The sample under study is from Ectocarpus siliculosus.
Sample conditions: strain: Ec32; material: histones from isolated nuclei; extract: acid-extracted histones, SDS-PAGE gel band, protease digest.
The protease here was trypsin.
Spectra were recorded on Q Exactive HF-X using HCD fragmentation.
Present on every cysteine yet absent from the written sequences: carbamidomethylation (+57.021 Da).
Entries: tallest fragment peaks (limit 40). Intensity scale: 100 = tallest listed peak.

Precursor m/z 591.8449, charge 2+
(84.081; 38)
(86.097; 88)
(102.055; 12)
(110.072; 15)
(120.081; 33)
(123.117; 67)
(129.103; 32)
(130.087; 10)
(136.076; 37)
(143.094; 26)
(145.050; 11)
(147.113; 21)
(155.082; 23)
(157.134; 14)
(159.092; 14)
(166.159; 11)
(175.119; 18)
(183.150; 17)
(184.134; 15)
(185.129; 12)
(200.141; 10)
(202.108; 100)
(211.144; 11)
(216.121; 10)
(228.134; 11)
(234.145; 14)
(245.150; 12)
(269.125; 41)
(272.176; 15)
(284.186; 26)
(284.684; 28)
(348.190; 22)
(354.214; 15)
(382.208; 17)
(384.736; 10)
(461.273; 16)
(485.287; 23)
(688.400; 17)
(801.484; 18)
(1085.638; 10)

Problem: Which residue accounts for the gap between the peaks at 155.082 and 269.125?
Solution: The gap comes to 114.043. The residue that fits is asparagine (N), residue mass 114.043.

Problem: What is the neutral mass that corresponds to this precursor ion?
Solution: Computed: 1181.675 Da. Method: (m/z − 1.00728) × 2.

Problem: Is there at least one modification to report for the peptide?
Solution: No, there is none to report.

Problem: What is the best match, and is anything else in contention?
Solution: PGNLLNIINSK, secure

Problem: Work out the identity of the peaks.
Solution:
mz,ion
147.113,y1
234.145,y2
348.190,y3
461.273,y4
688.400,y6
801.484,y7
1085.638,y10
155.082,b2
269.125,b3
382.208,b4
129.103,y1-H2O
130.087,y1-NH3
354.214,a4
84.081,K-NH3 immonium
86.097,L/I immonium